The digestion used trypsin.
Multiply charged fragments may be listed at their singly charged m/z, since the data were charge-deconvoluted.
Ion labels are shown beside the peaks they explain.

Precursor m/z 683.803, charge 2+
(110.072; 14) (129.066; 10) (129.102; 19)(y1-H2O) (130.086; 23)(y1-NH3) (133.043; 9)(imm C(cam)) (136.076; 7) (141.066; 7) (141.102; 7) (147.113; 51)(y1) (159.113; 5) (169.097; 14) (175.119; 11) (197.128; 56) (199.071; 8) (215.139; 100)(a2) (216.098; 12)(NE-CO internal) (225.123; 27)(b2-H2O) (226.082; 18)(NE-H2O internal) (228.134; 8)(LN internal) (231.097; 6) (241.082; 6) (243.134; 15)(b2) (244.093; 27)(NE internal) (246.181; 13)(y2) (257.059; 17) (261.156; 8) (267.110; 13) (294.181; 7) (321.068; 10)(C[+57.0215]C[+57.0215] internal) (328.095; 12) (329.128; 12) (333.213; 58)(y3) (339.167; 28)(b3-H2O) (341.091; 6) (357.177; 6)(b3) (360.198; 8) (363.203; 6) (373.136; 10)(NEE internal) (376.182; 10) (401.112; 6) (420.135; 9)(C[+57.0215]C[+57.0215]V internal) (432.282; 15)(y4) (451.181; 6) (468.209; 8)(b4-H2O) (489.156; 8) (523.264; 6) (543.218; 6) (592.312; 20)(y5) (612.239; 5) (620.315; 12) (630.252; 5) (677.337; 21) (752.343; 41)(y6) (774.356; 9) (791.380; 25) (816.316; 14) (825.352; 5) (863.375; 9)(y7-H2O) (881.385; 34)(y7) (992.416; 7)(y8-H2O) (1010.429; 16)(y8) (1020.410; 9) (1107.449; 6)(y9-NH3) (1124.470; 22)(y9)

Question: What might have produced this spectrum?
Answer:
1. ELNEEC[+57.0215]C[+57.0215]VSVK - secure

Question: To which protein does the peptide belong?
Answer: Oxidized purine nucleoside triphosphate hydrolase (SFRICE_041198, A0A2H1X285, Spodoptera frugiperda), residues 52 to 62; number of other genes with the same peptide: 1.

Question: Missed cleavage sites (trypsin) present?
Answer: Missed cleavages: none.

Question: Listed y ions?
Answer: y1, y2, y3, y4, y5, y6, y7, y8 and y9.

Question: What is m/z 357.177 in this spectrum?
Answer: For m/z 357.177, the assignment is b3: the first 3 residues (ELN), charge 1+.